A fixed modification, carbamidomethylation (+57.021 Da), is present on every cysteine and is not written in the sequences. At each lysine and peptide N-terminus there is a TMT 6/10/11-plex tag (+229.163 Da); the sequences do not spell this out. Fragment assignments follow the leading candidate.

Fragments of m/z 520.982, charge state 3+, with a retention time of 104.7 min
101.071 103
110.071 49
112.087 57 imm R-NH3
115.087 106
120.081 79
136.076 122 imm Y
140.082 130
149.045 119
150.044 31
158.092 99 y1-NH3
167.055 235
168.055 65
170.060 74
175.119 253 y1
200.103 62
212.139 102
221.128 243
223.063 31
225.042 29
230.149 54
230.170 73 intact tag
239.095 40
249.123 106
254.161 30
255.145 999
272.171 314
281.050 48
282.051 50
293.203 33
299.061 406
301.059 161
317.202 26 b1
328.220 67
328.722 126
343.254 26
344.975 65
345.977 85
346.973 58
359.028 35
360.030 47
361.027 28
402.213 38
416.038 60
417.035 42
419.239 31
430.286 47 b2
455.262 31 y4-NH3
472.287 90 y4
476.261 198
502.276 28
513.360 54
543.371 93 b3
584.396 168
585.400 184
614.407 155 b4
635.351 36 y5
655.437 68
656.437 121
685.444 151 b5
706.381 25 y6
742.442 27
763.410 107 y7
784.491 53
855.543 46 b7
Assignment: SILAAIGAYPLSR
ID confidence: 99%
Formula: C69[13C]4H122N17[15N]O19
Theoretical neutral mass: 1559.9238 Da
Backbone bonds with an ion: 10 of 12
Stretches of unproven order: P10-S12

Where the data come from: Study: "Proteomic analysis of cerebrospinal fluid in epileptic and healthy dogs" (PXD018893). The sample analysed here came from Canis lupus familiaris. The sample: material: cerebrospinal fluid. The protein sample was treated with trypsin for digestion. Instrument for these spectra: Q Exactive Plus.